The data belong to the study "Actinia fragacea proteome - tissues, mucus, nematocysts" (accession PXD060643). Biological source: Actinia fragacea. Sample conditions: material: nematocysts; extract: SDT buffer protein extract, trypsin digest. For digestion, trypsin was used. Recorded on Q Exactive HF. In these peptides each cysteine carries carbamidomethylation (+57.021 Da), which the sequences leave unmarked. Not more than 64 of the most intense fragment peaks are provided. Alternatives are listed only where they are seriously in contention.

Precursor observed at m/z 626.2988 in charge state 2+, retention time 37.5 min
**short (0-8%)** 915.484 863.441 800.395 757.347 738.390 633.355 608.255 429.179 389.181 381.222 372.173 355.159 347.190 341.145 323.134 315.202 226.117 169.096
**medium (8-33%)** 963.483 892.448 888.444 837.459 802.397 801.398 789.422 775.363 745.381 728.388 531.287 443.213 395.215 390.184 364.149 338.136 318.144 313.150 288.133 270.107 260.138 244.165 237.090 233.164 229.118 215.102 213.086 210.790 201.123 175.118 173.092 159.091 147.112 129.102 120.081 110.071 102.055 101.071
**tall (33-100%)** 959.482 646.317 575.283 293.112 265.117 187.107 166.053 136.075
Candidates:
#1 YEALEAPMAEK	99%
Elemental formula: C55H86N12O19S; Calculated monoisotopic mass: 1250.5853 Da; Backbone bonds with an ion: 7 of 10; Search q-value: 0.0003; Order not fixed by the main ion series: Y1-E2, P7-M8, A9-E10
Ion assignments: 147.112 -> y1 | 347.190 -> y3 | 575.283 -> y5 | 646.317 -> y6 | 775.363 -> y7 | 888.444 -> y8 | 959.482 -> y9 | 293.112 -> b2 | 364.149 -> b3 | 129.102 -> y1-18 | 757.347 -> y7-18 | 265.117 -> a2 | 429.179 -> internal-EAPM | 443.213 -> internal-EALE | 102.055 -> imm E | 136.075 -> imm Y